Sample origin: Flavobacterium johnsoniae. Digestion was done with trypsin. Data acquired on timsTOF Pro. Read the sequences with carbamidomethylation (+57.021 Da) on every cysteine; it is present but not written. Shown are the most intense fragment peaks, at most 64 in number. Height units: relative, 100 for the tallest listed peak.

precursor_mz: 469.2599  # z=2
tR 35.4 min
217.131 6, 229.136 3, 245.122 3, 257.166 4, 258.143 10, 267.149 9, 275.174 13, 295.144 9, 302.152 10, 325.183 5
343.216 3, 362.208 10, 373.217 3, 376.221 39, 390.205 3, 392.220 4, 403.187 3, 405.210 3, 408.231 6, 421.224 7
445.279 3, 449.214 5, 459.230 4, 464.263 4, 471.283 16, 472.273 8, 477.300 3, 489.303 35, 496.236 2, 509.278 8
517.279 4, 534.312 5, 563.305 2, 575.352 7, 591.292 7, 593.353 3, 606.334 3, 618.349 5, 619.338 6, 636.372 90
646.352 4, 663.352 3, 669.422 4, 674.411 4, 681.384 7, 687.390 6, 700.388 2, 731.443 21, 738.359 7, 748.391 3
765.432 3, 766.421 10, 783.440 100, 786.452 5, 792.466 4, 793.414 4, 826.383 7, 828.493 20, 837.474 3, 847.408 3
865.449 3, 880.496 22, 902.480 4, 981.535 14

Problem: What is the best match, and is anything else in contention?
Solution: GPFFLTQK
Probability correct: 0.99
Other candidates: n/a

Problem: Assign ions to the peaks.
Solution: 783.440 y6+, 636.372 y5+, 376.221 y3+, 489.303 y4+, 880.496 y7+, 275.174 y2+, 302.152 b3+, 766.421 y6-NH3+, 362.208 int. FLT, 258.143 y2-NH3+, 267.149 int. FF-CO, 295.144 int. FF, 509.278 int. FFLT, 472.273 y4-NH3+, 421.224 a4+, 619.338 y5-NH3+, 408.231 int. FFL, 449.214 b4+, 392.220 y6++, 765.432 y6-H2O+, 663.352 b6+, 606.334 int. PFFLT

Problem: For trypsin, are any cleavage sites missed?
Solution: Zero missed sites.